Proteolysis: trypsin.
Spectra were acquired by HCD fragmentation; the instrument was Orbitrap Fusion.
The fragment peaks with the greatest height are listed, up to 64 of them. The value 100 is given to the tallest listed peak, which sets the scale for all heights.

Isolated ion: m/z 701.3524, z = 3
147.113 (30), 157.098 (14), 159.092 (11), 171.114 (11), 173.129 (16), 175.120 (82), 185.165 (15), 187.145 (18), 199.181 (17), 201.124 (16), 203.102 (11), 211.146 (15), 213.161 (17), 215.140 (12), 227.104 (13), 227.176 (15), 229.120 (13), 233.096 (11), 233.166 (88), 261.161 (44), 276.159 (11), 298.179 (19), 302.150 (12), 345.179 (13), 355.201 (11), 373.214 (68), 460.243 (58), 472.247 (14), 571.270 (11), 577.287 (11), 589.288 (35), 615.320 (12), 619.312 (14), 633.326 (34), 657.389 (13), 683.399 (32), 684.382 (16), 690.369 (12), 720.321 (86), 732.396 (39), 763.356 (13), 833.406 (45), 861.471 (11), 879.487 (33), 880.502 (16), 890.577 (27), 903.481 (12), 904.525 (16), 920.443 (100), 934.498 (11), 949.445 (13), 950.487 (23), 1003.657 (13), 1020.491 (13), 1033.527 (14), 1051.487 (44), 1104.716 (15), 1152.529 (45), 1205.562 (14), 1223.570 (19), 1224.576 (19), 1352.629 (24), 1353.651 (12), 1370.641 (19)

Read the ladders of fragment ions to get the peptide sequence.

A neutral mass of 2101.035 Da follows from the precursor at m/z 701.3524 with charge 3+.

y ions, from the C-terminus, starting at water plus a proton (19.018):
y1 147.113: +128.095 = K
y2 276.159: +129.046 = E
y3 373.214: +97.055 = P
y4 460.243: +87.029 = S
y5 589.288: +129.045 = E
y6 720.321: +131.033 = M
y7 833.406: +113.085 = L/I
y8 920.443: +87.037 = S
y9 1051.487: +131.044 = M
y10 1152.529: +101.042 = T
y11 1223.570: +71.041 = A
y12 1370.641: +147.071 = F
Subtracting the last y ion from MH+: 731.40 = an unresolved gap

b ions, from the N-terminus, starting at a proton (1.007):
b2 261.161: +260.154 = possibly F + L/I (order not shown)
b 633.326: +372.165 = tentatively W + W
b 732.396: +99.070 = V

From these steps alone: {260.154}{372.165}VFATMSLMESPEK. Any L could be I.

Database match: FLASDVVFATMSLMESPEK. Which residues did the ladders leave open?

FL accounts for the 260.154 gap (calc. 260.152).
ASDV accounts for the 372.165 gap (calc. 372.164).
Calculated mass 2101.011 Da; observed 2101.035 Da.

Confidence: almost certain, 99%
Labelled peaks:
- 147.113: y1
- 276.159: y2
- 373.214: y3
- 460.243: y4
- 589.288: y5
- 720.321: y6
- 833.406: y7
- 920.443: y8
- 1051.487: y9
- 1152.529: y10
- 1223.570: y11
- 1370.641: y12
- 261.161: b2
- 633.326: b6
- 732.396: b7
- 355.201: y3-H2O
- 571.270: y5-H2O
- 1205.562: y11-H2O
- 1352.629: y12-H2O
- 615.320: b6-H2O
- 1033.527: b10-H2O
- 233.166: a2
- 173.129: internal SL-CO
- 201.124: internal SL
- 227.104: internal PE
- 233.096: internal TM
- 1224.576: y11 iso1